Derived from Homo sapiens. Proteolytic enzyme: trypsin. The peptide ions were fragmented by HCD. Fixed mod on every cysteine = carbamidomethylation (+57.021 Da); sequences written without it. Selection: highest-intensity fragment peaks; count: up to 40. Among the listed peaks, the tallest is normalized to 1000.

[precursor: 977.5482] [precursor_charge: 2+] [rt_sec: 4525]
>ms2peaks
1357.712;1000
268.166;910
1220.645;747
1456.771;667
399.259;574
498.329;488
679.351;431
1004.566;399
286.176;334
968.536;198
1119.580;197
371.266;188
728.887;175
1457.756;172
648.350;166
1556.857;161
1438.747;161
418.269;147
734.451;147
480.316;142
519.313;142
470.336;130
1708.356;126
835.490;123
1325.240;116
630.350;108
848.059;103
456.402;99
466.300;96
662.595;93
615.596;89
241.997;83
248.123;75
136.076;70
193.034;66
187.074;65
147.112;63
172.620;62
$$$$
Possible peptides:
- ATLIVVHTDGSIVETTGLK - 0.99
Chemical formula: C86H148N22O29
Intensity explained: 84%
Bonds covered: 11 of 18
Protein's organism: Homo sapiens
Measured neutral mass: 1953.082 Da
Peaks accounted for:
y13 1357.712
b3-18 268.166
y12 1220.645
y14 1456.771
b4 399.259
b5 498.329
y13^2+ 679.351
y10 1004.566
b3 286.176
prec-18^2+ 968.536
y11 1119.580
a4 371.266
y14^2+ 728.887
y6 648.350
y14-18 1438.747
y4 418.269
b7 734.451
b5-18 480.316
y5 519.313
a5 470.336
b8 835.490
y6-18 630.350
y1 147.112